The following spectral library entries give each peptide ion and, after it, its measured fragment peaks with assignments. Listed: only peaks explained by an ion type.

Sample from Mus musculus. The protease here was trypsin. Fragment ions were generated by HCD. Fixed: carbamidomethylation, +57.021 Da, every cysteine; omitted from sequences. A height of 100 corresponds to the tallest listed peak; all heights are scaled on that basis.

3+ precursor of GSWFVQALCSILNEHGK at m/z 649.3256
(147.113, 25.6) [y_1+]
(159.091, 100.0) [imm(W)]
(204.134, 18.4) [y_2+]
(313.130, 31.5) [b_3-H2O+]
(584.285, 69.6) [y_5+]
(676.838, 19.2) [y_12-NH3++]
(697.371, 62.6) [y_6+]
(897.470, 29.2) [y_8+]
(1057.512, 28.7) [y_9+]
(1170.588, 18.7) [y_10+]
(1241.623, 18.9) [y_11+]
Confidence: near certain